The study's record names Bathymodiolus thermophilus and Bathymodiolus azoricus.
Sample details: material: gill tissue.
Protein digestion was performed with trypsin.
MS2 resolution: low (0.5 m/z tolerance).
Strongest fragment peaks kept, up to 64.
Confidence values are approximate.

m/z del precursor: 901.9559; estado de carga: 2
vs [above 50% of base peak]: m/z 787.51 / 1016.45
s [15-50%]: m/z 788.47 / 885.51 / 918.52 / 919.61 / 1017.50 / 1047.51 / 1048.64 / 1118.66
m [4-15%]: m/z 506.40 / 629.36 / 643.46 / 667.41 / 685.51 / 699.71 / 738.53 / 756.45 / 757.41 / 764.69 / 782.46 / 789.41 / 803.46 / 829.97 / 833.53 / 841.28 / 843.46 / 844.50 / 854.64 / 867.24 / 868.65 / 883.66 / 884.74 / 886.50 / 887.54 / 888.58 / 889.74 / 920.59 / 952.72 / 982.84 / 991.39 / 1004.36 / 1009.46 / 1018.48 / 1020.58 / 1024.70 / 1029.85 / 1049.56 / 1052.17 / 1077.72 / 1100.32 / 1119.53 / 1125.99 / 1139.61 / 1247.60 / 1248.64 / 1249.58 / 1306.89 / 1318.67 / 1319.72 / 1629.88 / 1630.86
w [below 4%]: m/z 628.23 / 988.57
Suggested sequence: EIELAEAEMPALM[Oxidation]ALR - good, 90%
Mods: oxidation on M13; Elemental formula: C77H131N19O26S2; Calculated monoisotopic mass: 1801.8954 Da; Error: +1.0 ppm; Matched intensity: 67%; Bonds covered: 7 of 15; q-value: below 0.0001; Residues the ladder does not order: E1-L4, P10-L12, M13-R16
Labelled peaks: 787.51 (y7), 1016.45 (b9), 788.47 (y7 M+1), 918.52 (y8), 1047.51 (y9), 885.51 (b8), 1017.50 (b9 M+1), 1048.64 (y9 M+1), 1118.66 (y10), 919.61 (y8 M+1), 756.45 (b7), 1247.60 (y11), 1119.53 (y10 M+1), 886.50 (b8 M+1), 685.51 (b6), 1248.64 (y11 M+1), 1318.67 (y12), 757.41 (b7 M+1), 506.40 (y4), 667.41 (b6-H2O), 738.53 (b7-H2O), 1319.72 (y12 M+1), 988.57 (a9)